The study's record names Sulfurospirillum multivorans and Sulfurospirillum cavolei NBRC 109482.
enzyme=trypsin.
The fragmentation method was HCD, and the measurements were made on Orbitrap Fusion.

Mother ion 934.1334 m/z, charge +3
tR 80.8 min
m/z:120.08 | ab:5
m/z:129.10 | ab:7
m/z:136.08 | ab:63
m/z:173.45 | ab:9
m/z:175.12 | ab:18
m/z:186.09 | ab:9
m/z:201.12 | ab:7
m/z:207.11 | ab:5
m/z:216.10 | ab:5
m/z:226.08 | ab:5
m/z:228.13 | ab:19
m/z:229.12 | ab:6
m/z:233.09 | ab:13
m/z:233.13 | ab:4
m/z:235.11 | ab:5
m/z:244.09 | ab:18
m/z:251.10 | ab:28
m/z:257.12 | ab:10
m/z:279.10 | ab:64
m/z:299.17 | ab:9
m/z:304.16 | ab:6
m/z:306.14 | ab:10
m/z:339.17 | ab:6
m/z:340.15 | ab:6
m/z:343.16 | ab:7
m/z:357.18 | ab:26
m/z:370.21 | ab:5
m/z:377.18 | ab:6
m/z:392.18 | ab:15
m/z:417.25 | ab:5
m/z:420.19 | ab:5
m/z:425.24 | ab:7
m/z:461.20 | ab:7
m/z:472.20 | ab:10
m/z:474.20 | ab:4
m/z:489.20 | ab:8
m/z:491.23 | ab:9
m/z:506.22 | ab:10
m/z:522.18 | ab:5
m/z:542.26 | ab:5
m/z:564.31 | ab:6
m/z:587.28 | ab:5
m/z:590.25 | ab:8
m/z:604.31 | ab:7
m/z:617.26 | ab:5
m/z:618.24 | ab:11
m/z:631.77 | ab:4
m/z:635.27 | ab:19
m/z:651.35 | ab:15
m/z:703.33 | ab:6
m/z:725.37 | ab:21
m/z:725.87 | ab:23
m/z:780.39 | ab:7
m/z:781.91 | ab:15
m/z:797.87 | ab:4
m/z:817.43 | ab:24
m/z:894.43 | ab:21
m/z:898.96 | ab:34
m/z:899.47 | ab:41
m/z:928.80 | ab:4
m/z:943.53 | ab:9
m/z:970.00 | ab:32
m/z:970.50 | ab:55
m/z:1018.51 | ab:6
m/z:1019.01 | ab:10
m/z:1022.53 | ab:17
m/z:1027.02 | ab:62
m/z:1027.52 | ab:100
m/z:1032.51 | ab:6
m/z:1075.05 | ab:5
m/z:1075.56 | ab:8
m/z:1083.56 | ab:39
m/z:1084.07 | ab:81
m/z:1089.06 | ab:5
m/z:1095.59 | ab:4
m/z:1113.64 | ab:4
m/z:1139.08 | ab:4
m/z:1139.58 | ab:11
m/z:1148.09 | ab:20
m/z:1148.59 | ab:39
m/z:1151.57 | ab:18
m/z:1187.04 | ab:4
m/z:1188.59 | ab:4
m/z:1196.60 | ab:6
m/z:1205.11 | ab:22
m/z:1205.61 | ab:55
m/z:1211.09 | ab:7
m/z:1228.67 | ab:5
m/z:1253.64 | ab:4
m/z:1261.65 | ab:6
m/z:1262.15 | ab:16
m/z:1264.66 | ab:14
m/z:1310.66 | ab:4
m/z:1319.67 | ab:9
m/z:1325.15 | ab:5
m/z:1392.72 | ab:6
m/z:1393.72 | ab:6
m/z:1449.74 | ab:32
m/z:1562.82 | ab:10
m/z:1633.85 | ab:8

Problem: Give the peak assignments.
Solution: y(1) at 175.12; y(2) at 304.16; y(3) at 417.25; y(4) at 564.31; y(5) at 651.35; y(6) at 780.39; y(7) at 894.43; y(8) at 1022.53; y(9) at 1151.57; y(10) at 1264.66; y(11) at 1392.72; y(12) at 1449.74; y(12)^2 at 725.37; y(13) at 1562.82; y(13)^2 at 781.91; y(14) at 1633.85; y(14)^2 at 817.43; y(15)^2 at 898.96; y(17)^2 at 970.00; y(18)^2 at 1027.02; y(19)^2 at 1083.56; y(20)^2 at 1148.09; y(21)^2 at 1205.11; y(22)^2 at 1261.65; b(2) at 279.10; b(3) at 392.18; b(4) at 506.22; b(5) at 635.27; y(18)-NH3^2 at 1018.51; y(19)-NH3^2 at 1075.05; y(20)-H2O^2 at 1139.08; y(20)-NH3^2 at 1139.58; y(21)-NH3^2 at 1196.60; y(23)-NH3^2 at 1310.66; b(4)-NH3 at 489.20; b(5)-H2O at 617.26; b(5)-NH3 at 618.24; a(2) at 251.10; int. NA at 186.09; int. DL-CO at 201.12; int. AY-CO at 207.11; int. NE-CO at 216.10; int. NE-H2O at 226.08; int. LN at 228.13; int. DL at 229.12; int. AY at 235.11; int. NE at 244.09; int. NAA at 257.12; int. LNA at 299.17; int. AAY at 306.14; int. LNE-H2O at 339.17; int. DLN at 343.16; int. LNE at 357.18; int. LNAA at 370.21; int. AAYA at 377.18; int. NAAY at 420.19; int. DLNE at 472.20; immonium F at 120.08; immonium Y at 136.08; y(12)^2+i at 725.87; y(15)^2+i at 899.47; y(17)^2+i at 970.50; y(18)-NH3^2+i at 1019.01; y(18)^2+i at 1027.52; y(19)-NH3^2+i at 1075.56; y(19)^2+i at 1084.07; y(20)^2+i at 1148.59; y(21)^2+i at 1205.61; y(22)^2+i at 1262.15; y(11)+i at 1393.72

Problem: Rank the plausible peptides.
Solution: YDLNELNAAYAIGQLEKNESFIER
Confidence: 99%
Alternatives: nothing close

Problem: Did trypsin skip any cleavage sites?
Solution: 1: after K17.

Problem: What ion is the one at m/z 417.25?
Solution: The m/z 417.25 peak is y(3), meaning the last 3 residues (IER), charge 1+.

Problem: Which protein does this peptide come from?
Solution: 3-amino-5-hydroxybenzoic acid synthase family protein (SMUL_1930, A0AA86E021, Sulfurospirillum multivorans), residues 237 to 260.

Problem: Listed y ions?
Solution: y1, y2, y3, y4, y5, y6, y7, y8, y9, y10, y11, y12, y13, y14, y15, y17, y18, y19, y20, y21 and y22.